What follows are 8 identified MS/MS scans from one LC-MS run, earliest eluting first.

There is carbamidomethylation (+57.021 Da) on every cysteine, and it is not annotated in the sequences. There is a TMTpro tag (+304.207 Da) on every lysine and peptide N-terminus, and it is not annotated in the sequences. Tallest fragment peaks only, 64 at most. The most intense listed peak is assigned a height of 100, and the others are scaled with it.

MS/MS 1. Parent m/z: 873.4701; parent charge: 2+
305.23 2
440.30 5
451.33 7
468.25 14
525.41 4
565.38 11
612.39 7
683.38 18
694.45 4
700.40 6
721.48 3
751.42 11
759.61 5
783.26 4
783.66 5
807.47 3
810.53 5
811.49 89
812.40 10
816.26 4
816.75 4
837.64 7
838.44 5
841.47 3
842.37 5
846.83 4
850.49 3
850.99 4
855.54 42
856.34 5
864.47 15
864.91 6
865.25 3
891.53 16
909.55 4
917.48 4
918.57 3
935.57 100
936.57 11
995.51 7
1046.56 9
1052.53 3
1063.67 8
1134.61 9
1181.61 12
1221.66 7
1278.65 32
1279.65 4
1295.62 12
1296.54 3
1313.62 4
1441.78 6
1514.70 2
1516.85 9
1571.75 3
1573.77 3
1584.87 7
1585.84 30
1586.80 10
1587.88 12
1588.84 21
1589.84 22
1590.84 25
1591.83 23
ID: YGSAQPSGENK [99%]
Precursor error: +0.9 ppm
Backbone bonds with an ion: 9 of 10
Measured neutral mass: 1744.926 Da
Matched peaks:
- 440.30: a1
- 451.33: y1
- 468.25: b1
- 525.41: b2
- 565.38: y2
- 612.39: b3
- 683.38: b4
- 694.45: y3
- 751.42: y4
- 811.49: b5
- 812.40: b5 13C
- 864.47: precursor-18(2+)
- 891.53: b6-17
- 917.48: y6-18
- 935.57: y6
- 936.57: y6 13C
- 995.51: b7
- 1046.56: y7-17
- 1052.53: b8
- 1063.67: y7
- 1134.61: y8
- 1181.61: b9
- 1221.66: y9
- 1278.65: y10
- 1279.65: y10 13C
- 1295.62: b10
- 1296.54: b10 13C

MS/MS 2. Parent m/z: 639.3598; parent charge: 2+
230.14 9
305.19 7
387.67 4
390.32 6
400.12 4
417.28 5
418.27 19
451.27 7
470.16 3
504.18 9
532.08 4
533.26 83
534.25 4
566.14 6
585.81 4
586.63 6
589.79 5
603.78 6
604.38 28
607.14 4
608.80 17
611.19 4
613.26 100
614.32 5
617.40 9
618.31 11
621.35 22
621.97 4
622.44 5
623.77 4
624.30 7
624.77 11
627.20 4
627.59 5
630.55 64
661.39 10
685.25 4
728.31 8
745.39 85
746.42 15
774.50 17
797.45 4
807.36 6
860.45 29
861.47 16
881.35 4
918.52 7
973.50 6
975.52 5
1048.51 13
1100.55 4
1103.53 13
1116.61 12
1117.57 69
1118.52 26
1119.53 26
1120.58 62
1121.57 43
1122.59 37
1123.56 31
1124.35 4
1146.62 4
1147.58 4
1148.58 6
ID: IDQLSGGQR [99%]
Precursor error: -0.7 ppm
Backbone bonds with an ion: 8 of 8
Measured neutral mass: 1276.705 Da
Matched peaks:
- 390.32: a1
- 400.12: y4-17
- 417.28: y4
- 418.27: b1
- 504.18: y5
- 533.26: b2
- 534.25: b2 13C
- 617.40: y6
- 630.55: precursor-18(2+)
- 661.39: b3
- 728.31: y7-17
- 745.39: y7
- 746.42: y7 13C
- 774.50: b4
- 860.45: y8
- 918.52: b6
- 975.52: b7
- 1103.53: b8

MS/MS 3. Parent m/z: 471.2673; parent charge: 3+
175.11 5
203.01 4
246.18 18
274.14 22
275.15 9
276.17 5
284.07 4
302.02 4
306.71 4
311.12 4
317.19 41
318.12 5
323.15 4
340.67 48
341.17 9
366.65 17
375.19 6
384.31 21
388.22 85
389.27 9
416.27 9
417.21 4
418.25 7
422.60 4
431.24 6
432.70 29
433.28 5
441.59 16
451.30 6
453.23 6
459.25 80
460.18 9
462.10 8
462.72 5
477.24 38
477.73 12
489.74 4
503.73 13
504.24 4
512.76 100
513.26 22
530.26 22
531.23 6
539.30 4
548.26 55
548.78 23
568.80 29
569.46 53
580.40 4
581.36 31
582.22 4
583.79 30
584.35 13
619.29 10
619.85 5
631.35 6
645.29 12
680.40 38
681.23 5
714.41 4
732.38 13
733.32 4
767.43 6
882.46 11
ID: IYVSDAAAAAR [99%]
Precursor error: +0.6 ppm
Backbone bonds with an ion: 10 of 10
Measured neutral mass: 1410.780 Da
Matched peaks:
- 175.11: y1
- 246.18: y2
- 317.19: y3
- 323.15: y7(2+)
- 340.67: b3(2+)
- 366.65: y8(2+)
- 384.31: b4(2+)
- 388.22: y4
- 389.27: y4 13C
- 416.27: y9(2+)
- 418.25: b1
- 432.70: b5-18(2+)
- 441.59: b5(2+)
- 459.25: y5
- 460.18: y5 13C
- 477.24: b6(2+)
- 503.73: b7-18(2+)
- 512.76: b7(2+)
- 530.26: y6
- 531.23: y6 13C
- 539.30: b8-18(2+)
- 548.26: b8(2+)
- 581.36: b2
- 582.22: b2 13C
- 583.79: b9(2+)
- 619.29: b10(2+)
- 645.29: y7
- 680.40: b3
- 681.23: b3 13C
- 732.38: y8
- 733.32: y8 13C
- 767.43: b4
- 882.46: b5

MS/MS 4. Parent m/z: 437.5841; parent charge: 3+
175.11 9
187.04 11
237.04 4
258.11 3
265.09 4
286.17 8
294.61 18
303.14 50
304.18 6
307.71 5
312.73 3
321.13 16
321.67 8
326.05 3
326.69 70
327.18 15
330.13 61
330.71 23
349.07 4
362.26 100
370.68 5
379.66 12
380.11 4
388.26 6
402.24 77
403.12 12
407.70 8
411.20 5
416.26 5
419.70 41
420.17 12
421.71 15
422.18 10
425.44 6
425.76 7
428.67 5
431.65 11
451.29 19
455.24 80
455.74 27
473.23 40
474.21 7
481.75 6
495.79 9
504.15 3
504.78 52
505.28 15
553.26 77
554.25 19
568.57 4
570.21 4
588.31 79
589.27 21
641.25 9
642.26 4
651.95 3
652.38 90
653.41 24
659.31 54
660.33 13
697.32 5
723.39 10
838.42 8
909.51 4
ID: TFVADAVQR [99%]
Precursor error: -0.8 ppm
Backbone bonds with an ion: 7 of 8
Measured neutral mass: 1309.730 Da
Matched peaks:
- 175.11: y1
- 237.04: y4(2+)
- 294.61: y5(2+)
- 303.14: y2
- 321.13: y6-18(2+)
- 326.69: b3(2+)
- 330.13: y6(2+)
- 362.26: b4(2+)
- 370.68: y7-18(2+)
- 379.66: y7(2+)
- 402.24: y3
- 403.12: y3 13C
- 419.70: b5(2+)
- 431.65: precursor-18(3+)
- 455.24: b6(2+)
- 473.23: y4
- 474.21: y4 13C
- 495.79: b7-18(2+)
- 504.78: b7(2+)
- 553.26: b2
- 554.25: b2 13C
- 588.31: y5
- 589.27: y5 13C
- 652.38: b3
- 653.41: b3 13C
- 659.31: y6
- 660.33: y6 13C
- 723.39: b4
- 838.42: b5
- 909.51: b6

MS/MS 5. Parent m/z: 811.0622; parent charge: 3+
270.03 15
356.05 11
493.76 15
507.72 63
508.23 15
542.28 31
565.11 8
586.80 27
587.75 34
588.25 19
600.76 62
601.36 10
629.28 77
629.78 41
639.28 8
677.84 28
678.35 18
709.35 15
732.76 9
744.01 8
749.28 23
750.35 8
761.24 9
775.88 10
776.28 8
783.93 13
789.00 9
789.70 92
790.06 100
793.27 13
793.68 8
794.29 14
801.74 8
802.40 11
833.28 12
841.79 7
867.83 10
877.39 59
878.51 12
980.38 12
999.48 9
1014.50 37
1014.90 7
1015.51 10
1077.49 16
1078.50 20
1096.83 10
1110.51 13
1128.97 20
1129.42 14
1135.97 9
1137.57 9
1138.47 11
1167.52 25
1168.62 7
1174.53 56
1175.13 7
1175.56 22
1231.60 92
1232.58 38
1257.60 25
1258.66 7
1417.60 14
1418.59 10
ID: ESVEQHWGPPPGEM(ox)FLDR [99%]
Precursor error: +2.0 ppm
Backbone bonds with an ion: 11 of 17
Measured neutral mass: 2430.165 Da
Matched peaks:
- 507.72: b6(2+)
- 587.75: y10(2+)
- 600.76: b7(2+)
- 629.28: b8(2+)
- 677.84: b9(2+)
- 709.35: y12(2+)
- 749.28: b4
- 750.35: b4 13C
- 841.79: y14(2+)
- 867.83: b13(2+)
- 877.39: b5
- 878.51: b5 13C
- 980.38: y8
- 999.48: y17(2+)
- 1014.50: b6
- 1014.90: b15(2+)
- 1077.49: y9
- 1128.97: b17(2+)
- 1174.53: y10
- 1231.60: y11
- 1232.58: y11 13C
- 1257.60: b8
- 1258.66: b8 13C
- 1417.60: y12
- 1418.59: y12 13C

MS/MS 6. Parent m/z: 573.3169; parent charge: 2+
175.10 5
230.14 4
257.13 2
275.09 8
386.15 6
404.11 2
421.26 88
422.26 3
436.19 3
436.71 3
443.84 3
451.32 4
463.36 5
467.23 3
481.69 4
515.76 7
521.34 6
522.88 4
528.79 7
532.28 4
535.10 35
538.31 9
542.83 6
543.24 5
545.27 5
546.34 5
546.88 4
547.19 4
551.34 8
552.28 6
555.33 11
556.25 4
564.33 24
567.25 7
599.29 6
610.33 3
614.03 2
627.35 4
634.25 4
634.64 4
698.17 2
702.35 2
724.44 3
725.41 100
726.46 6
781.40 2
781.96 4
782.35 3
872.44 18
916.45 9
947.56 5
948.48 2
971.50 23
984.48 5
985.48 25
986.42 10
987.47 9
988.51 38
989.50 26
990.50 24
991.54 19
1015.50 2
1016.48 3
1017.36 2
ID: GTFDFVR [98%]
Precursor error: -0.8 ppm
Backbone bonds with an ion: 5 of 6
Measured neutral mass: 1144.619 Da
Matched peaks:
- 175.10: y1
- 257.13: y2-17
- 421.26: y3
- 422.26: y3 13C
- 463.36: b2
- 564.33: precursor-18(2+)
- 610.33: b3
- 725.41: b4
- 726.46: b4 13C
- 872.44: b5
- 971.50: b6

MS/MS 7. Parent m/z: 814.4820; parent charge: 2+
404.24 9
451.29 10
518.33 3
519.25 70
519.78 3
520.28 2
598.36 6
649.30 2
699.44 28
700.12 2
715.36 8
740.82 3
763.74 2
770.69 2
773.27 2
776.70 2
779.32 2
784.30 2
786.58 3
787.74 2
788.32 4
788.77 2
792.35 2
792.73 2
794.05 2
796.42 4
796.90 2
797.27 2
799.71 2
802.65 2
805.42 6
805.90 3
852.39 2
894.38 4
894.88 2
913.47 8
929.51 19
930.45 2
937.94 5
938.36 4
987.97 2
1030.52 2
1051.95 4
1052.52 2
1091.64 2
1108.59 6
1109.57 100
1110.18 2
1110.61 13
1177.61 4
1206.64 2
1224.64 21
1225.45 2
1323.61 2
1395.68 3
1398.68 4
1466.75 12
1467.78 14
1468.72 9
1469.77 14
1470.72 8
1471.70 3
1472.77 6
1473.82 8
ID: VDPVVDTFK [99%]
Precursor error: +1.0 ppm
Backbone bonds with an ion: 6 of 8
Measured neutral mass: 1626.949 Da
Matched peaks:
- 404.24: b1
- 451.29: y1
- 519.25: b2
- 699.44: y3
- 715.36: b4
- 805.42: precursor-18(2+)
- 913.47: y5
- 929.51: b6
- 930.45: b6 13C
- 1030.52: b7
- 1091.64: y7-18
- 1109.57: y7
- 1177.61: b8
- 1206.64: y8-18
- 1224.64: y8
- 1225.45: y8 13C

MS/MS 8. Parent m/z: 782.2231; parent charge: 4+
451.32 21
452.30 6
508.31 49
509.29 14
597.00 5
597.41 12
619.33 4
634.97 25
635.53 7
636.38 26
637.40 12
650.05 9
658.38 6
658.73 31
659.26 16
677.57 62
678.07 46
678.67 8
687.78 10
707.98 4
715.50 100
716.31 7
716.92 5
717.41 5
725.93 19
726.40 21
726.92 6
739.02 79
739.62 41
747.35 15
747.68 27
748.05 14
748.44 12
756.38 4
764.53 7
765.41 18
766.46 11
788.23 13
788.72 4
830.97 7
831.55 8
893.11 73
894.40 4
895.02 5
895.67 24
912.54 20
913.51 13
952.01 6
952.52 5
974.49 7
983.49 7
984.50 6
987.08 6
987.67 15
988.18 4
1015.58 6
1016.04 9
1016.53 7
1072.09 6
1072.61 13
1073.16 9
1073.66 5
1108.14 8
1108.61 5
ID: KTLGELTVPLGALAGIAFEQGK [99%]
Precursor error: -1.6 ppm
Backbone bonds with an ion: 11 of 21
Measured neutral mass: 3124.863 Da
Matched peaks:
- 451.32: y1
- 452.30: y1 13C
- 508.31: y2
- 509.29: y2 13C
- 619.33: y3-17
- 636.38: y3
- 637.40: y3 13C
- 726.40: b8(2+)
- 765.41: y4
- 766.46: y4 13C
- 830.97: b10(2+)
- 895.02: b12(2+)
- 912.54: y5
- 913.51: y5 13C
- 983.49: y6
- 987.08: b14(2+)
- 1016.04: b15(2+)
- 1072.61: b16(2+)

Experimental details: Source organism: Streptomyces formicae. Biomass from SFM agar (5 days, cellophane) lysed in SDS, chloroform/methanol precipitation, trypsin digestion in SDC, TMT16plex labelling, pooled, high-pH reversed-phase fractionation, LC-MS/MS on Orbitrap Eclipse. The sample: material: whole-cell biomass; medium: SFM agar; time: 5 days growth. The peptides come from proteins digested with trypsin. Fragment spectra were generated by CID and measured on Orbitrap Eclipse. MS2 resolution: low (0.5 m/z tolerance).